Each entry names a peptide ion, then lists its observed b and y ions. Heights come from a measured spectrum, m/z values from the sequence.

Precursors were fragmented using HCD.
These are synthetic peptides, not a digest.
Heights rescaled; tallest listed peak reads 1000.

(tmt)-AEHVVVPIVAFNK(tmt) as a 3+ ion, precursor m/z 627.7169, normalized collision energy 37
284.16=660[b(3)++] 301.21=50[b(1)] 319.20=40[y(3)++] 333.69=1000[b(4)++] 376.28=420[y(1)]
383.23=690[b(5)++] 430.25=170[b(2)] 432.76=350[b(6)++] 481.29=110[b(7)++] 490.32=450[y(2)]
509.32=30[y(7)++] 537.83=40[b(8)++] 567.31=960[b(3)] 587.36=20[b(9)++] 637.39=520[y(3)]
666.38=510[b(4)] 708.42=620[y(4)] 753.44=20[b(12)++] 765.45=550[b(5)] 807.49=420[y(5)]
864.51=510[b(6)] 920.58=70[y(6)] 1017.63=380[y(7)] 1116.70=30[y(8)]

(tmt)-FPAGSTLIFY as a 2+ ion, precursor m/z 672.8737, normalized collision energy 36
182.08=120[y(1)] 329.15=220[y(2)] 377.24=260[b(1)] 545.33=150[b(3)] 602.35=130[b(4)]
689.38=170[b(5)] 790.43=1000[b(6)] 903.51=850[b(7)] 1016.60=200[b(8)]

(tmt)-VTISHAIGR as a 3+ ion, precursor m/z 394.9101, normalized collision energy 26
175.12=170[y(1)] 232.14=90[y(2)] 277.16=430[y(5)++] 320.68=170[y(6)++] 329.24=100[b(1)]
345.22=390[y(3)] 377.22=20[y(7)++] 384.23=330[b(5)++] 416.26=1000[y(4)] 419.75=140[b(6)++]
427.75=40[y(8)++] 430.29=350[b(2)] 504.81=20[b(8)++] 543.37=330[b(3)] 553.32=220[y(5)]
630.40=670[b(4)] 640.35=140[y(6)] 753.44=10[y(7)] 854.48=20[y(8)]

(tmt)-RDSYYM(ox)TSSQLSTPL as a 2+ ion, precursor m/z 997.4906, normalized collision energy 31
229.15=1000[y(2)] 330.20=150[y(3)] 386.27=20[b(1)] 501.30=90[b(2)] 581.77=20[b(7)++]
588.33=20[b(3)] 625.29=30[b(8)++] 668.81=50[b(9)++] 732.83=390[b(10)++] 751.39=30[b(4)]
789.38=260[b(11)++] 832.89=340[b(12)++] 883.42=170[b(13)++] 914.46=50[b(5)] 1061.49=20[b(6)]
1162.54=10[b(7)] 1249.57=10[b(8)] 1336.60=20[b(9)] 1464.66=30[b(10)] 1577.75=30[b(11)]
1664.78=20[b(12)] 1765.83=30[b(13)]

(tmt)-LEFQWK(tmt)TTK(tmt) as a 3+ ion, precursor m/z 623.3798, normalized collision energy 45
343.25=560[b(1)] 376.28=660[y(1)] 468.32=110[y(4)++] 472.30=1000[b(2)] 477.32=450[y(2)]
561.36=80[y(5)++] 578.37=640[y(3)] 619.37=500[b(3)] 625.39=100[y(6)++] 645.88=70[b(6)++]
698.92=70[y(7)++] 747.42=760[b(4)] 763.44=60[y(8)++] 933.50=200[b(5)] 935.63=120[y(4)]
1121.71=70[y(5)]

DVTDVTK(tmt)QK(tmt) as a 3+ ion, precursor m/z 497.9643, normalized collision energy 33
215.10=200[b(2)] 316.15=70[b(3)] 376.28=240[y(1)] 431.18=90[b(4)] 431.30=290[y(3)++]
481.82=690[y(4)++] 504.33=260[y(2)] 531.36=390[y(5)++] 588.87=410[y(6)++] 639.40=1000[y(7)++]

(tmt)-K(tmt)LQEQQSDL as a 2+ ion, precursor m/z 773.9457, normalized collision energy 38
132.10=60[y(1)] 247.13=90[y(2)] 334.16=20[y(3)] 462.22=30[y(4)] 479.31=710[b(4)++]
543.34=930[b(5)++] 587.43=310[b(1)] 607.37=880[b(6)++] 650.88=280[b(7)++] 700.51=120[b(2)]
708.40=1000[b(8)++] 828.57=140[b(3)] 957.61=170[b(4)] 1085.67=140[b(5)] 1213.73=30[b(6)]

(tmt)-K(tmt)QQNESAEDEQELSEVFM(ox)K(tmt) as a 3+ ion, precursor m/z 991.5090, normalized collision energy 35
294.22=30[b(1)++] 335.69=40[y(3)++] 358.25=50[b(2)++] 376.28=410[y(1)] 422.28=70[b(3)++]
479.30=140[b(4)++] 523.31=130[y(2)] 543.82=360[b(5)++] 587.34=350[b(6)++] 587.43=160[b(1)]
622.85=220[b(7)++] 670.38=220[y(3)] 687.37=280[b(8)++] 715.49=90[b(2)] 744.89=1000[b(9)++]
769.45=100[y(4)] 800.39=50[y(11)++] 809.41=430[b(10)++] 843.55=80[b(3)] 873.44=430[b(11)++]
898.49=70[y(5)] 937.96=520[b(12)++] 957.59=80[b(4)] 994.50=130[b(13)++] 1038.02=60[b(14)++]
1086.63=120[b(5)] 1098.61=70[y(7)] 1102.54=60[b(15)++] 1152.07=20[b(16)++] 1173.66=90[b(6)]
1227.65=40[y(8)] 1244.70=70[b(7)] 1355.71=10[y(9)] 1373.74=60[b(8)] 1488.77=100[b(9)]
1617.81=60[b(10)] 1745.87=20[b(11)] 1874.91=20[b(12)]

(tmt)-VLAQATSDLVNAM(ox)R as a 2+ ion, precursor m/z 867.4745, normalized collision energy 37
175.12=340[y(1)] 329.24=1000[b(1)] 393.19=10[y(3)] 442.32=560[b(2)] 507.23=10[y(4)]
513.36=400[b(3)] 641.42=380[b(4)] 712.46=250[b(5)] 719.39=60[y(6)] 813.50=160[b(6)]
900.54=40[b(7)] 921.45=10[y(8)] 1015.56=530[b(8)] 1022.49=10[y(9)] 1093.53=30[y(10)]
1128.65=190[b(9)] 1221.59=10[y(11)] 1227.71=130[b(10)] 1292.63=20[y(12)] 1405.71=30[y(13)]
1412.79=30[b(12)]

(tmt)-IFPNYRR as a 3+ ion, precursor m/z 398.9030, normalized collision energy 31
166.11=10[y(2)++] 175.12=500[y(1)] 247.65=80[y(3)++] 331.22=20[y(2)] 343.25=800[b(1)]
353.19=240[y(5)++] 426.73=390[y(6)++] 490.32=1000[b(2)] 494.28=40[y(3)] 510.80=140[b(6)++]
608.33=40[y(4)] 701.42=120[b(4)] 705.38=140[y(5)] 852.45=50[y(6)] 864.48=40[b(5)]

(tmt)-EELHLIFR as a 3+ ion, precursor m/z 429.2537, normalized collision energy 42
175.12=330[y(1)] 322.19=130[y(2)] 343.21=40[y(5)++] 359.21=360[b(1)] 369.70=50[b(4)++]
435.27=260[y(3)] 488.26=1000[b(2)] 548.36=330[y(4)] 601.34=330[b(3)] 685.41=50[y(5)]
738.40=20[b(4)]